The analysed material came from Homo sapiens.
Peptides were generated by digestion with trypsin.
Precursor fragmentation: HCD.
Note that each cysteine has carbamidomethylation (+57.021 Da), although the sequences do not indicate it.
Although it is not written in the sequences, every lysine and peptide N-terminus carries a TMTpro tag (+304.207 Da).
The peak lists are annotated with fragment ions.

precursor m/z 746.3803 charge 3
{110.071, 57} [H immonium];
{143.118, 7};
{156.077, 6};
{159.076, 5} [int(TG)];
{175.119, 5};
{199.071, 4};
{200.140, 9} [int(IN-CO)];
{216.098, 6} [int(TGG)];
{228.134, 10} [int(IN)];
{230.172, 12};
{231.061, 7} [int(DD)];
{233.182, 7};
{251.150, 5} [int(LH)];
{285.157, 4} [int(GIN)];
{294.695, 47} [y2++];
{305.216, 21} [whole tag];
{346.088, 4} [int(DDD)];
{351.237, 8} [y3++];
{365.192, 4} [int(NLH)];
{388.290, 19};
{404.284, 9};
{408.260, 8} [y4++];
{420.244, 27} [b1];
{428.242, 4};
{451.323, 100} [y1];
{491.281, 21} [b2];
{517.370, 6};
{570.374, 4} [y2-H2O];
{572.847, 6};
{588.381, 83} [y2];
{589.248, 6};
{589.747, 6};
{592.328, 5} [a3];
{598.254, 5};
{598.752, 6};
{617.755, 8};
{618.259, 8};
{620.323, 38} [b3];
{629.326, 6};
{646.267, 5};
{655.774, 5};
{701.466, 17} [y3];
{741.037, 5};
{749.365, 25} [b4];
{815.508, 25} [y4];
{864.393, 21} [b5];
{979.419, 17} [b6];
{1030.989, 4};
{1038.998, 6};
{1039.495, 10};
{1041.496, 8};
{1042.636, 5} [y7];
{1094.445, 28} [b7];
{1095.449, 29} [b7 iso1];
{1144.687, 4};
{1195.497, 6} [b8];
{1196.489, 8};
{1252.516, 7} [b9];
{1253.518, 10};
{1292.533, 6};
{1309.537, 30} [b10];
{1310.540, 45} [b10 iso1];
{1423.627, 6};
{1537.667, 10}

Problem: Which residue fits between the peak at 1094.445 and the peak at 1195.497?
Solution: Observed 101.052, residue mass 101.048, matched to threonine (T).

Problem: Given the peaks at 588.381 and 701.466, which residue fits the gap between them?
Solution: The observed gap, 113.085, agrees with the residue mass of leucine or isoleucine (L/I), 113.084.

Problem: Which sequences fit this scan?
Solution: DAEEDDDTGGINLHK (confident)

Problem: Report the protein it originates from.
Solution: Probable ATP-dependent RNA helicase DDX10 (DDX10, Q13206), residues 710 to 724.

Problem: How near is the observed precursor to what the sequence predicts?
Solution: theoretical_mz=746.3774; error=+3.8 ppm.